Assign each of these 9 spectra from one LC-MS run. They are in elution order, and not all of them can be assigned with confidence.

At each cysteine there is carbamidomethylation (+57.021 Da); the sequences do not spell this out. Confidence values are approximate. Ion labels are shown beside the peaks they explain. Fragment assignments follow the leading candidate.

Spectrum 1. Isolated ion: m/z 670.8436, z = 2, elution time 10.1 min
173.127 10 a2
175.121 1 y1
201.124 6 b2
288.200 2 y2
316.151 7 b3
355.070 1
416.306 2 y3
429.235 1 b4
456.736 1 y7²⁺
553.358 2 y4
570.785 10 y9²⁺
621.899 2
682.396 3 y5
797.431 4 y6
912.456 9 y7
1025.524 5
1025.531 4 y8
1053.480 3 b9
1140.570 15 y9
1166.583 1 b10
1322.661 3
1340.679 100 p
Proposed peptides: {"SIDIDDEHKLR": 0.99}
Residues the ladder does not order: S1-I2

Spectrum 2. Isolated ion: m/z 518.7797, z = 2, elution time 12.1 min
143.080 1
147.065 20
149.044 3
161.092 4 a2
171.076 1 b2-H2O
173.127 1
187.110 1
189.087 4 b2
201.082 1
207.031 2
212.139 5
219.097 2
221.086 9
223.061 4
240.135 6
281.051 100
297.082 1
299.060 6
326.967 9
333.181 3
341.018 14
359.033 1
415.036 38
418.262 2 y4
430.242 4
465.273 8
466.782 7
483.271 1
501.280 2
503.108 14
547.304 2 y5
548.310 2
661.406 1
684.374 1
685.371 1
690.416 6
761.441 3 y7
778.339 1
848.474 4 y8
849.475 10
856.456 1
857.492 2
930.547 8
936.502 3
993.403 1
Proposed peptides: {"TSSTLESAIK": 0.90}
Residues the ladder does not order: T1-S2, T4-L5, S7-K10

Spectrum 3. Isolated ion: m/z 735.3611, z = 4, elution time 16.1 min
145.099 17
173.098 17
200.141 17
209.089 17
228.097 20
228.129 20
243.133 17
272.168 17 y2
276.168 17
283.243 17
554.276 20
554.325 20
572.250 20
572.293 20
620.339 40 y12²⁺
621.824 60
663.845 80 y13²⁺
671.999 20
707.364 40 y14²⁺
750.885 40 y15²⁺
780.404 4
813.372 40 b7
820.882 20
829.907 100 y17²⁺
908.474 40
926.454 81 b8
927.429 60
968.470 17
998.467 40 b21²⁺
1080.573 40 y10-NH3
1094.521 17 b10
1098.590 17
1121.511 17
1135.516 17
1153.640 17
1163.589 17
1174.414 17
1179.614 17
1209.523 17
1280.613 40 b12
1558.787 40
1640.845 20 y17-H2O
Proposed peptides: {"DKPLDEDLPADATGSSSAAPGSNSLRNPR": 0.90}
Residues the ladder does not order: D1-D7, P9-A10, D11-A12, T13-G14, A18-G21, S22-N27, P28-R29

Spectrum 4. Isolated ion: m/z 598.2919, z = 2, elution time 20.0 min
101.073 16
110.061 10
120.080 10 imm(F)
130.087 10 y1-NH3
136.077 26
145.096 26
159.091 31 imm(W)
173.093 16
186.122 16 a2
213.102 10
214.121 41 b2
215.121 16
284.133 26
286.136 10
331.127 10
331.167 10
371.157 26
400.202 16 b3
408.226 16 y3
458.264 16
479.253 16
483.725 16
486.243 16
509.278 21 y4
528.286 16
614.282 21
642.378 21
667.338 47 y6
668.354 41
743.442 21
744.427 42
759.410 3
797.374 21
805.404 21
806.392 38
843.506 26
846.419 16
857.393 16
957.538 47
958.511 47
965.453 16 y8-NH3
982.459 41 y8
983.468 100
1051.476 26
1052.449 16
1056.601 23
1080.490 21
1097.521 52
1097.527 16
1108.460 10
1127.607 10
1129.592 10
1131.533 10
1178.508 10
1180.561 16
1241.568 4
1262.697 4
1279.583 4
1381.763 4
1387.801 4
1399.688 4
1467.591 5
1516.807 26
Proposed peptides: {"VNWESATNFK": 0.99}
Residues the ladder does not order: V1-N2, S5-A6, N8-K10

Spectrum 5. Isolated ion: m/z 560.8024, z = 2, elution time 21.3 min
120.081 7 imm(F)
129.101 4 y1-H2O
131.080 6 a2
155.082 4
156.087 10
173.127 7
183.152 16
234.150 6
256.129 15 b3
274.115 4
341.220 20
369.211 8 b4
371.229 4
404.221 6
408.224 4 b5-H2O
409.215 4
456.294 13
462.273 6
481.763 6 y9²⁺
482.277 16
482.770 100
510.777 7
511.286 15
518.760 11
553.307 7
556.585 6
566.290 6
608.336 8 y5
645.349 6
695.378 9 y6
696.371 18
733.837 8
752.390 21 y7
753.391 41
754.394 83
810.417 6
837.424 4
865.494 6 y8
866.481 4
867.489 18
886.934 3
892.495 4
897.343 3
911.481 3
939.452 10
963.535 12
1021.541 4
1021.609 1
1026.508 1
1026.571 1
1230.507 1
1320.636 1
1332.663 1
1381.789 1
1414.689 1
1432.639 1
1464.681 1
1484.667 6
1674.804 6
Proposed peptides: {"TGPLGSFINSK": 0.90}
Residues the ladder does not order: T1-G2, F7-K11

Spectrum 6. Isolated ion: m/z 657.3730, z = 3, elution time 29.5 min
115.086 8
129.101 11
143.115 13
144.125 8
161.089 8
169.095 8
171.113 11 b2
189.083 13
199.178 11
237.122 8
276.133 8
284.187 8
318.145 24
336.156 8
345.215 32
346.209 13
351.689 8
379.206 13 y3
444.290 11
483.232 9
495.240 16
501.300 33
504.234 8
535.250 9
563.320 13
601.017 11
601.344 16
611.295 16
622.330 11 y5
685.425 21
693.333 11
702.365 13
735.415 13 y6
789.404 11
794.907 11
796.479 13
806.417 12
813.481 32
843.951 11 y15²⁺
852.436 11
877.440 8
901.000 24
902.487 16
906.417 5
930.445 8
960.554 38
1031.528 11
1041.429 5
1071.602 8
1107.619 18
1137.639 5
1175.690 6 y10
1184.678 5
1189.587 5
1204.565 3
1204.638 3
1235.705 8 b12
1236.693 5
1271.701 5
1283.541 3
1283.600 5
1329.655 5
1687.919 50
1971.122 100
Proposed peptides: {"GLLGPNDKVELVLKDFGR": 0.90}
Residues the ladder does not order: G1-L2, G4-K8, V9-V12, K14-D15, F16-R18

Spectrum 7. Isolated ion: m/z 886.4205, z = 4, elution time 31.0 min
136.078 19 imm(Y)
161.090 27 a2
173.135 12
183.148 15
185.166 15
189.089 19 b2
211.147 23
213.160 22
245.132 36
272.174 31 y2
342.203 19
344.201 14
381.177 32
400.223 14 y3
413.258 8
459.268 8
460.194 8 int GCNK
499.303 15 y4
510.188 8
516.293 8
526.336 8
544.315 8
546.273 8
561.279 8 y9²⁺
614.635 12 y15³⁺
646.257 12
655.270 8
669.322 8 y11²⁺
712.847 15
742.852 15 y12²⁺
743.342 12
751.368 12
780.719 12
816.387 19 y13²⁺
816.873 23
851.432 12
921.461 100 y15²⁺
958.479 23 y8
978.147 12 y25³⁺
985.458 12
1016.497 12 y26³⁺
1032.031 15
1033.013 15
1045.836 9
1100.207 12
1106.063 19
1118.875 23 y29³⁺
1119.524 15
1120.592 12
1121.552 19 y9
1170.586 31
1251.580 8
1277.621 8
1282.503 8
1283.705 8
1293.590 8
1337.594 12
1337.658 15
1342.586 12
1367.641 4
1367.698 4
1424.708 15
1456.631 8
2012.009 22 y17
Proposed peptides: {"TSGYSDATDDYKNLGIPIFFSEYGCNKVQPR": 0.90}
Residues the ladder does not order: T1-S2, G3-S5, A7-L14, G15-I16, P17-I18, S21-E22, G24-K27, P30-R31

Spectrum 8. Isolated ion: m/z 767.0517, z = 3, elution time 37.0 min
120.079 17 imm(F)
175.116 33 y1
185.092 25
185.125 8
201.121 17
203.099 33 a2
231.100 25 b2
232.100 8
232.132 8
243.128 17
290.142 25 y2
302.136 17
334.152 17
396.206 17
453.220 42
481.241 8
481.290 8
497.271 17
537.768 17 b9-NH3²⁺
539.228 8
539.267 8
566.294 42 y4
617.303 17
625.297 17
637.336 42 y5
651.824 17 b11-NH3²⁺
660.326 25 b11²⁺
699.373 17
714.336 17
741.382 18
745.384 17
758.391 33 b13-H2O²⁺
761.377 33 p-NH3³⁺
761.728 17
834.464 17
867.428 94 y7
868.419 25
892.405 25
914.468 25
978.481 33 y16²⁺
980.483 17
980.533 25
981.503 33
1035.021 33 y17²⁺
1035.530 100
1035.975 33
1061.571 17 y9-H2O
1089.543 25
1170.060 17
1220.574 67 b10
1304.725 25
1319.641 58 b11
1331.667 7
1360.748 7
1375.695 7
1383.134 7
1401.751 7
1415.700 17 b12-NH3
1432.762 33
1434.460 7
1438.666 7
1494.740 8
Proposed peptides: {"TELEFLRDSEVITEALYDR": 0.99}
Residues the ladder does not order: T1-E2, E4-E10, T13-E14, L16-Y17

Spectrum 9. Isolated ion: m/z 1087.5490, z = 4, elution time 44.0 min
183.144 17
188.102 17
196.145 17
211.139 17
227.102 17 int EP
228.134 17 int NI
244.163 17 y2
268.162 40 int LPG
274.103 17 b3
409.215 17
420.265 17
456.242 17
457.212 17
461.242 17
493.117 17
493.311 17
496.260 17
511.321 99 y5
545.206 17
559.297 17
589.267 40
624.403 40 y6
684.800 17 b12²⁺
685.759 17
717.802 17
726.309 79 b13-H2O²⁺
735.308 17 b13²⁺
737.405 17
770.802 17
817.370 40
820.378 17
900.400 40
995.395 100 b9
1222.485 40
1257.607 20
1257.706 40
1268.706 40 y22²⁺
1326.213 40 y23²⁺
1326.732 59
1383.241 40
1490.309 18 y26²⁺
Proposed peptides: {"TGDDSSRFEPEFTNIDPITVLEEELKQYNQVQLPGLPK": 0.60}

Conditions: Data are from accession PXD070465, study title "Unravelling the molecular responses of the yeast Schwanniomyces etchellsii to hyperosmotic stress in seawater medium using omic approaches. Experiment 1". Schwanniomyces etchellsii was grown in freshwater-based (YPD) or seawater-based (SW-YPD) medium and sampled at different growth stages. Proteomes were compared to find molecular features behind its halotolerance. Conditions of this sample: organism: Schwanniomyces etchellsii; strain: CECT 11406; material: yeast cells. Peptides were produced with trypsin as the protease. Mass spectrometer: TripleTOF 6600+.